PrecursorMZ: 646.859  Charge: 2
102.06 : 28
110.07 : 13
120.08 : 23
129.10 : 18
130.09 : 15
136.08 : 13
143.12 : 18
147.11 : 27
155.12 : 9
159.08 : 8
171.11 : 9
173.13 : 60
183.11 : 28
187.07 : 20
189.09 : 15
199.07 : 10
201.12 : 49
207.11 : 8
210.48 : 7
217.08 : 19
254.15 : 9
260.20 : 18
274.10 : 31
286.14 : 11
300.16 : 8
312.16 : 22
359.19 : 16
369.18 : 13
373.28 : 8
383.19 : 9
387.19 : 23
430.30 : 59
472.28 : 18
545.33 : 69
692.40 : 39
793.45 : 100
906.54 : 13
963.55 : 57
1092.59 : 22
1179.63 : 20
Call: LSEGITFN[+0.9840]GLLK
Match confidence: very high
Modifications: deamidation on N8
Chemical formula: C59H97N13O19
Intensity explained: 91%
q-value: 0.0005
Measured neutral mass: 1291.703 Da
Order not shown by the fragments: none
Interpreted peaks:
102.06 : 28 = immonium E
110.07 : 13 = ?
120.08 : 23 = immonium F
129.10 : 18 = y1-H2O
130.09 : 15 = y1-NH3
136.08 : 13 = ?
143.12 : 18 = internal GI-CO
147.11 : 27 = y1
155.12 : 9 = ?
159.08 : 8 = internal EG-CO
171.11 : 9 = internal GI
173.13 : 60 = a2
183.11 : 28 = b2-H2O
187.07 : 20 = internal EG
189.09 : 15 = internal SE-CO
199.07 : 10 = internal SE-H2O
201.12 : 49 = b2
207.11 : 8 = ?
210.48 : 7 = ?
217.08 : 19 = internal SE
254.15 : 9 = ?
260.20 : 18 = y2
274.10 : 31 = internal SEG
286.14 : 11 = internal N[+0.9840]GL
300.16 : 8 = internal EGI
312.16 : 22 = b3-H2O
359.19 : 16 = a4
369.18 : 13 = b4-H2O
373.28 : 8 = y3
383.19 : 9 = ?
387.19 : 23 = b4
430.30 : 59 = y4
472.28 : 18 = ?
545.33 : 69 = y5
692.40 : 39 = y6
793.45 : 100 = y7
906.54 : 13 = y8
963.55 : 57 = y9
1092.59 : 22 = y10
1179.63 : 20 = y11

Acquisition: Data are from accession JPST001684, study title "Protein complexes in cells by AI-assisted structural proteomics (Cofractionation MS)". Derived from Bacillus subtilis subsp. subtilis str. 168. The sample: strain: 168. The proteins underwent trypsin digestion. Measurements were performed with Q Exactive as the instrument.